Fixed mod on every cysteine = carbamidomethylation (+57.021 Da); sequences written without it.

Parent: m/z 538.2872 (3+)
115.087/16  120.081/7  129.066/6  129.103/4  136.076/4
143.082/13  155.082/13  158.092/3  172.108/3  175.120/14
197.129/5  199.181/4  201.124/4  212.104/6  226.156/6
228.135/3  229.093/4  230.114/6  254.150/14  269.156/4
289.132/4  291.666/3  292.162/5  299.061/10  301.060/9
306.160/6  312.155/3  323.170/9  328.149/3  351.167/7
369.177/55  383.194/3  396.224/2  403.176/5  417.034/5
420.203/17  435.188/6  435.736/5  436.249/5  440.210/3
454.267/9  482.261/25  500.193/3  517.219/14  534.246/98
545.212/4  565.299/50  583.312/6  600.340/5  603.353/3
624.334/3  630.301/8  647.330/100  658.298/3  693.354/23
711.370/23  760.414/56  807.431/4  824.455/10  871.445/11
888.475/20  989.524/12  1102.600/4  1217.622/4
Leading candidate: AAPGVDLTQLLNNMR - 99%
Calculated mass: 1611.8403 Da
Mass error: -0.3 ppm
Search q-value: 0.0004
Protein match: Keratin, type I cytoskeletal 10 (KRT10, P13645)
Measured neutral mass: 1611.840 Da
Peptide ends: one end was not made by the enzyme
Peaks accounted for: 115.087 -> a2, 143.082 -> b2, 155.082 -> int. PG, 158.092 -> y1-NH3, 175.120 -> y1, 212.104 -> int. TQ-H2O, 228.135 -> int. LN, 229.093 -> int. NN, 230.114 -> int. TQ, 254.150 -> int. PGV, 289.132 -> y2-NH3, 306.160 -> y2, 369.177 -> int. PGVD, 396.224 -> b5, 403.176 -> y3-NH3, 420.203 -> y3, 482.261 -> int. PGVDL, 517.219 -> y4-NH3, 534.246 -> y4, 583.312 -> int. PGVDLT, 624.334 -> b7, 630.301 -> y5-NH3, 647.330 -> y5, 760.414 -> y6, 871.445 -> y7-NH3, 888.475 -> y7, 989.524 -> y8, 1102.600 -> y9, 1217.622 -> y10

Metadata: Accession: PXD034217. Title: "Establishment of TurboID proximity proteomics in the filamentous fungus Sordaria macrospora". Taxonomy: Sordaria macrospora. The sample: material: mycelium; medium: Sordaria Westergaard's medium with 50 nM biotin and 40 mg/L arginine; time: 4 days growth; treatment: biotin boost 10 µM, 30 min; extract: biotin affinity purification (Strep-Tactin). Digestion enzyme: trypsin. What were the spectra measured on? Q Exactive HF. The software merged each recognised isotope cluster into one peak at charge 1.